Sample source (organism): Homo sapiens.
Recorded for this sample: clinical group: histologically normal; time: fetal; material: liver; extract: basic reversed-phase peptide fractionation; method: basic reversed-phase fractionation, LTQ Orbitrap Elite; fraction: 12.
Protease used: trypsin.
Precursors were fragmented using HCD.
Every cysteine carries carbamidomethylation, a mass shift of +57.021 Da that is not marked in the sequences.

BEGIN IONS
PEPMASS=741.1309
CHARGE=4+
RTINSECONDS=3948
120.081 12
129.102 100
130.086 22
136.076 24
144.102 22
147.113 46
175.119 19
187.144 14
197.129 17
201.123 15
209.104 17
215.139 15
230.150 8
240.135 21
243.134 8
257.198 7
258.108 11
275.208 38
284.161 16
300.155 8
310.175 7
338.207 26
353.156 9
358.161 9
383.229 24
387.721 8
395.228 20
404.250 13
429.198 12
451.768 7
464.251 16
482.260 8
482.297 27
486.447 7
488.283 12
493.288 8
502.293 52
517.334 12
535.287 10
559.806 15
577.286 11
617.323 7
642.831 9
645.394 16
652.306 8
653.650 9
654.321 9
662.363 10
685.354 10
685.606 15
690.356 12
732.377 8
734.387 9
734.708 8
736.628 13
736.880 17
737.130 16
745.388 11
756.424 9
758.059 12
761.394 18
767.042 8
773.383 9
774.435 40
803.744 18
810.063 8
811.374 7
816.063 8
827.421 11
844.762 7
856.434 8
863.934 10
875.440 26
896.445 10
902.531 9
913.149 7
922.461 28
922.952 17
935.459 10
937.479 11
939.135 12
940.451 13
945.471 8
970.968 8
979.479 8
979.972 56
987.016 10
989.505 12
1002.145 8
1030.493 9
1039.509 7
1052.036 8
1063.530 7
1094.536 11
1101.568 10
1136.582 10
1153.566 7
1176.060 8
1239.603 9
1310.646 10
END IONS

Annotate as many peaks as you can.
{"y1": 147.113, "y2": 275.208, "y3": 404.250, "y4": 517.334, "y5": 645.394, "y6": 774.435, "y6^2": 387.721, "y7": 902.531, "y7^2": 451.768, "y8^2": 502.293, "y9^2": 559.806, "y10^2": 617.323, "y14^2": 863.934, "y15^2": 937.479, "y16^2": 987.016, "y18^3": 734.387, "y19^2": 1136.582, "y19^3": 758.059, "y20^3": 803.744, "y21^3": 827.421, "y22^3": 856.434, "y23^3": 875.440, "b3": 338.207, "b4": 395.228, "b5": 482.260, "b7": 690.356, "b8": 761.394, "b10": 989.505, "b17^2": 922.461, "b18^2": 979.972, "b18^3": 653.650, "b19^2": 1030.493, "b20^2": 1094.536, "b24^3": 896.445, "b25^3": 939.135, "y1-18": 129.102, "y1-17": 130.086, "y2-18": 257.198, "y6-18": 756.424, "y8-18^2": 493.288, "y9-17": 1101.568, "b5-18": 464.251, "b6-18": 535.287, "b18-18^2": 970.968, "a2": 197.129, "a7": 662.363, "precursor-18^4": 736.628, "precursor-17^4": 736.880, "internal AH": 209.104, "internal IE-28": 215.139, "internal TK": 230.150, "internal IE": 243.134, "internal EQ": 258.108, "internal AVE": 300.155, "internal GSAH": 353.156, "imm. F": 120.081, "precursor-17^4+i": 737.130}

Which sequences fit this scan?
[-17.0265]-QLLGSAHAVEVFHREADDTKEQIEKK
Posterior probability: 0.99

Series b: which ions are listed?
b3, b4, b5, b7, b8, b10, b17, b18, b19, b20, b24 and b25.

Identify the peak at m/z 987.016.
Peak at m/z 987.016, assigned y16^2: the last 16 residues (VFHREADDTKEQIEKK), charge 2+.

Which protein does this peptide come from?
Spectrin alpha chain, erythrocytic 1 (SPTA1, P02549), residues 1177 to 1202.

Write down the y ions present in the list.
y1, y2, y3, y4, y5, y6, y7, y8, y9, y10, y14, y15, y16, y18, y19, y20, y21, y22 and y23.